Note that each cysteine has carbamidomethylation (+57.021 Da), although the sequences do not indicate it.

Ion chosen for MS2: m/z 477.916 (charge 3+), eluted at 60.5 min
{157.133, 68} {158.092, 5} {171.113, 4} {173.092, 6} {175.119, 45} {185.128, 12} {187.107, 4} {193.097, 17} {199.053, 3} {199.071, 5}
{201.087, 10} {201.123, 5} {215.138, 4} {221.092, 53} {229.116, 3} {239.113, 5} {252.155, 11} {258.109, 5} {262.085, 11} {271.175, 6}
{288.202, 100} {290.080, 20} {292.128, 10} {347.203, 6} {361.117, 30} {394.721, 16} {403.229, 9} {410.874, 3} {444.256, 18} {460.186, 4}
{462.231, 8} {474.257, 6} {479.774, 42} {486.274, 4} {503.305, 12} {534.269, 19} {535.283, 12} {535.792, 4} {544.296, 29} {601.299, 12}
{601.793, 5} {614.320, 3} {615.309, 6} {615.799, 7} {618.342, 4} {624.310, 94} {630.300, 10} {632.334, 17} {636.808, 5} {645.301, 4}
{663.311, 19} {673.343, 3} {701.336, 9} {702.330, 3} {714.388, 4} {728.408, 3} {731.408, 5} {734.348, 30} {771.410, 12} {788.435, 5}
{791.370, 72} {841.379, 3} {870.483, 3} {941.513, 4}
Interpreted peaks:
- 175.119: y1
- 503.305: y4
- 252.155: y4 2+
- 731.408: y6
- 788.435: y7
- 394.721: y7 2+
- 444.256: y8 2+
- 479.774: y9 2+
- 544.296: y10 2+
- 624.310: y11 2+
- 185.128: b2
- 158.092: y1-NH3
- 486.274: y4-NH3
- 601.299: y5-NH3
- 714.388: y6-NH3
- 771.410: y7-NH3
- 870.483: y8-NH3
- 941.513: y9-NH3
- 615.309: y11-H2O 2+
- 615.799: y11-NH3 2+
- 157.133: a2
- 171.113: internal AV
- 173.092: internal AT
- 201.087: internal EA
- 201.123: internal ID-CO
- 229.116: internal ID
- 262.085: internal CE-CO
- 290.080: internal CE
- 361.117: internal CEA
- 460.186: internal CEAV
Sequence: AICEAVGIDATRR
ID confidence: 0.99
Elemental formula: C58H102N20O20S | Matched intensity: 52% | Bond coverage: 8 of 12 | Precursor neutral mass: 1430.726 Da | Residues the ladder does not order: A1-I2, I8-D9, A10-R12
Likely co-fragmented peptide: YGAEMDIR, charge 2, m/z 477.72; its peaks: b2 221.092, y2 288.202, b3 292.128, y3 403.229, y4 534.269, y5 663.311, y6 734.348, y7 791.370

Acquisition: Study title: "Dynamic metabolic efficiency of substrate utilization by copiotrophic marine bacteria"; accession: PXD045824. Species in the dataset: Alteromonas macleodii and Ruegeria pomeroyi DSS-3. Sample conditions: strain: DSS-3; material: cells; medium: acetate. Protease for the digest: trypsin. The peptides were measured on Orbitrap Fusion.